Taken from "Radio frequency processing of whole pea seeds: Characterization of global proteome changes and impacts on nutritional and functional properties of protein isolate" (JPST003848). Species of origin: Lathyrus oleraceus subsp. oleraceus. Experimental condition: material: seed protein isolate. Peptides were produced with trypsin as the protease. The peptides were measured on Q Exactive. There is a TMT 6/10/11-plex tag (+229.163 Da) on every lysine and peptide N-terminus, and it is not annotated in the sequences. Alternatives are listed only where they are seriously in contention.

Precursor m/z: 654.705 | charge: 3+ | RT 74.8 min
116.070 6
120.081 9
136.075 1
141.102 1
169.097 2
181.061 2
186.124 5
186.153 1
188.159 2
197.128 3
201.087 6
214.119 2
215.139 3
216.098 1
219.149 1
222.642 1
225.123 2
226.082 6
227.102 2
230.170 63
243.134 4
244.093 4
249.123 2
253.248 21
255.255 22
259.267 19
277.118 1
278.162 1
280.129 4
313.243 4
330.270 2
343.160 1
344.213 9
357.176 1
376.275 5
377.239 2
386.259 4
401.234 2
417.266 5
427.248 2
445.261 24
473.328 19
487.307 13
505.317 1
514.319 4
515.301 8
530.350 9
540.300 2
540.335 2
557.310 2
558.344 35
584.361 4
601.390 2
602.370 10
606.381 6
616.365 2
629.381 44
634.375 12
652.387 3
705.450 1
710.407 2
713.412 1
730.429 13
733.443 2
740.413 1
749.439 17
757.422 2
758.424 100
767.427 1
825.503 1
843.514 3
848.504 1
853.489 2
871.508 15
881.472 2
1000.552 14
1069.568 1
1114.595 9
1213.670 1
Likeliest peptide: NTIAEIENVFEKP
How sure: 99%
Molecular formula: C83[13C]8H146N18[15N]2O27
Calculated monoisotopic mass: 1961.0875 Da
Cleavages seen: 12 of 12
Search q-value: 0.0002
Protein match: Tubulin-specific chaperone A (KIW84_020286, A0A9D4Y4N1)
Observed mass: 1961.093 Da
Residues whose order the peaks leave open: none
Fragment matches:
y1 116.070
immonium F 120.081
int NV-CO 186.124
int TI-H2O 197.128
int AE 201.087
int NV 214.119
int TI 215.139
int EN-CO 216.098
int EI-H2O 225.123
int EN-H2O 226.082
cleaved tag 230.170
int EI 243.134
int EN 244.093
int FE-CO 249.123
int FE 277.118
int ENV 343.160
b1 344.213
int IEN 357.176
a2 417.266
b2-H2O 427.248
b2 445.261
y2 473.328
int EK 487.307
a3 530.350
y12+++ 540.300
b3-H2O 540.335
b3 558.344
y3-H2O 584.361
a4 601.390
y3 602.370
int FEK-H2O 616.365
b4 629.381
int FEK 634.375
a5 730.429
int VFEK 733.443
b5-H2O 740.413
y4 749.439
b5 758.424
a6 843.514
y5 848.504
b6 871.508
b7 1000.552
b8 1114.595
b9 1213.670